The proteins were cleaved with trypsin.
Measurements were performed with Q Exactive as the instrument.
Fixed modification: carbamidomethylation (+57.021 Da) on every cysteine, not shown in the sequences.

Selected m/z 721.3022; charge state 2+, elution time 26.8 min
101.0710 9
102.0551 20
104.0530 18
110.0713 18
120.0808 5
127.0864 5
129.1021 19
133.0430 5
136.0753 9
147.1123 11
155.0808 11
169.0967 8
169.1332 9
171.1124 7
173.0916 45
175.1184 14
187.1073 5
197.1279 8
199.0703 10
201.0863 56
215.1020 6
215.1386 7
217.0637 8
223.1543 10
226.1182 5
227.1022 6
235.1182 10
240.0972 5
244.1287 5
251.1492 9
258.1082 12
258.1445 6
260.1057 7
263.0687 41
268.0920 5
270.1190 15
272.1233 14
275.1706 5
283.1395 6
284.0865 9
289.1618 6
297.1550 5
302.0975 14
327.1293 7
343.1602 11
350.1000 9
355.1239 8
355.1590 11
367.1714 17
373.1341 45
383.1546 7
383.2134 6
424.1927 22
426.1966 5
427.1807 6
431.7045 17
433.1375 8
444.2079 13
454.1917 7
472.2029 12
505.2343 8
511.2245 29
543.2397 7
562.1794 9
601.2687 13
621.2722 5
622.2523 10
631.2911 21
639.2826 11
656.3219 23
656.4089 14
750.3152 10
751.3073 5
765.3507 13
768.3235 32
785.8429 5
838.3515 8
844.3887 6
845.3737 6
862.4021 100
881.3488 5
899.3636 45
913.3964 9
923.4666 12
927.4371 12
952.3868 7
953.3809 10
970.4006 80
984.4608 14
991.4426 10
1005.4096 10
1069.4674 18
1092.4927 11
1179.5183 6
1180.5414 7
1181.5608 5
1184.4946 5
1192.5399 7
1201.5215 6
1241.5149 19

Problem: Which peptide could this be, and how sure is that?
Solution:
- AEGDVAMEQSGPHN, 0.99

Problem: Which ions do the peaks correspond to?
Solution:
immonium Q: 101.0710
immonium E: 102.0551
immonium M: 104.0530
immonium H: 110.0713
internal GP-CO: 127.0864
internal GP: 155.0808
internal VA: 171.1124
a2: 173.0916
internal DV-CO: 187.1073
b2: 201.0863
internal DV: 215.1020
internal PH: 235.1182
b3-H2O: 240.0972
b3: 258.1082
y2: 270.1190
internal GDV: 272.1233
internal EGD-H2O: 284.0865
internal EGD: 302.0975
internal GDVA: 343.1602
b4-H2O: 355.1239
y3: 367.1714
b4: 373.1341
y4: 424.1927
a5: 444.2079
b5-H2O: 454.1917
b5: 472.2029
y5: 511.2245
b6: 543.2397
y6-NH3: 622.2523
y6: 639.2826
y7-H2O: 750.3152
y7: 768.3235
y8-H2O: 881.3488
y8: 899.3636
y9-H2O: 952.3868
y9-NH3: 953.3809
y9: 970.4006
y10: 1069.4674
y11: 1184.4946
y12: 1241.5149

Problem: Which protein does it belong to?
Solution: Perilipin (plin3, A0A671XBN6), residues 413 to 426.

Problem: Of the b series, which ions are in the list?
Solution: b2, b3, b4, b5 and b6.

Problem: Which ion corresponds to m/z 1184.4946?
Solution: The peak at m/z 1184.4946 comes from y11, that is, the last 11 residues (DVAMEQSGPHN), charge 1+.

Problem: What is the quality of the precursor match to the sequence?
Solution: Error -2.8 ppm vs. calculated m/z 721.3043.